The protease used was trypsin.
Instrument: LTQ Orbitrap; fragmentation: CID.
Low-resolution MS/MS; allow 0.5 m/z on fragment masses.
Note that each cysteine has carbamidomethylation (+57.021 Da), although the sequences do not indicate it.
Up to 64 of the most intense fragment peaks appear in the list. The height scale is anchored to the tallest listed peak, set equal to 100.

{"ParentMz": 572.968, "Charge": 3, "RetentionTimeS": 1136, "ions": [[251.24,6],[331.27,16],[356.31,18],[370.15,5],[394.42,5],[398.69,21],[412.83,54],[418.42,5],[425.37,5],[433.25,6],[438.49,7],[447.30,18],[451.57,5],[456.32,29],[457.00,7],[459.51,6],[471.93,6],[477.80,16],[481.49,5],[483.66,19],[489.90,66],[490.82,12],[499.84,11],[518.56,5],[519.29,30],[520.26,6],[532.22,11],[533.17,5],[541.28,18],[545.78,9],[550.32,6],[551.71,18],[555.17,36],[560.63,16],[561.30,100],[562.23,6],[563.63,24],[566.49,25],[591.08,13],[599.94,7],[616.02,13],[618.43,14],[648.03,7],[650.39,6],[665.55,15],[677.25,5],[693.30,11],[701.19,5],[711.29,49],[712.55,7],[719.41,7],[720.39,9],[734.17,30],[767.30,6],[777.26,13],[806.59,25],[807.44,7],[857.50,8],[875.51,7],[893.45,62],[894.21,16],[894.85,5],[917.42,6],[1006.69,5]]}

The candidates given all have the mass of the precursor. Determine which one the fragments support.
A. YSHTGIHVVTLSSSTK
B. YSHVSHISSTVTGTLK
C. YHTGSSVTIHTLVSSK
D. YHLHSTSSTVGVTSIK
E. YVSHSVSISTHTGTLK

Choose B, YSHVSHISSTVTGTLK.

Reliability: 99%
Fragment matches: {"b6^2+": 356.31, "b3-H2O": 370.15, "b7^2+": 412.83, "y9^2+ or b8-H2O^2+": 447.30, "b8^2+": 456.32, "y14^3+": 489.90, "b9^2+": 499.84, "y5": 519.29, "y5 M+1": 520.26, "b10-H2O^2+": 541.28, "b10^2+": 550.32, "b11^2+": 599.94, "y12^2+": 616.02, "y6": 618.43, "b12^2+": 650.39, "y13^2+": 665.55, "b6-H2O": 693.30, "b6": 711.29, "y7": 719.41, "b14-H2O^2+": 720.39, "y14^2+": 734.17, "y8": 806.59, "y8 M+1": 807.44, "y9-H2O": 875.51, "y9": 893.45, "y10": 1006.69}